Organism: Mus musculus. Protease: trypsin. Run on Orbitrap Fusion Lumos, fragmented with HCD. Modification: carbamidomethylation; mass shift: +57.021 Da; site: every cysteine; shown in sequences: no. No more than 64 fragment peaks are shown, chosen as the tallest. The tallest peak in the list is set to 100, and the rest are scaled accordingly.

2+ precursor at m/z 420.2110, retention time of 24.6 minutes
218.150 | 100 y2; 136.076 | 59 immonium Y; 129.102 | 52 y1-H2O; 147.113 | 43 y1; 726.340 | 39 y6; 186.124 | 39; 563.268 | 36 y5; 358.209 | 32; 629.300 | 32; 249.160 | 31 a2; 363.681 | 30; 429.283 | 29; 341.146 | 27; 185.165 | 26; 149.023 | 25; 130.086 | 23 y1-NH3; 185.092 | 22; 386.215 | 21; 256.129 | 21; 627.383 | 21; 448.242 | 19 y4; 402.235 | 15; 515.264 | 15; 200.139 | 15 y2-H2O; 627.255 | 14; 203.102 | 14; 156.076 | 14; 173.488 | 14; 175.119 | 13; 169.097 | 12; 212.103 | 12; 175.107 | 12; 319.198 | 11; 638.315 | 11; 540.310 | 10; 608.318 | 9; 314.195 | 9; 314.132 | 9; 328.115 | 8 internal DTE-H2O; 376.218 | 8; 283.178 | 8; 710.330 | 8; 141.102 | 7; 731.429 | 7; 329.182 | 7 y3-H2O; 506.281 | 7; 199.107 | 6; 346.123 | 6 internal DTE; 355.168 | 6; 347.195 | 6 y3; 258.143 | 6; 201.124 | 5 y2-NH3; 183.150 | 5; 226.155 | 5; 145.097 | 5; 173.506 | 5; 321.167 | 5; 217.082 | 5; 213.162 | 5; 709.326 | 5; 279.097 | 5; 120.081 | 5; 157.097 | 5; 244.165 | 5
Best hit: LYDTEAK (confidence 0.99)
Monoisotopic mass: 838.4072 Da; Share of listed intensity explained: 41%; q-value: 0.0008; Protein match: WD repeat-containing protein 91 (Wdr91, Q7TMQ7)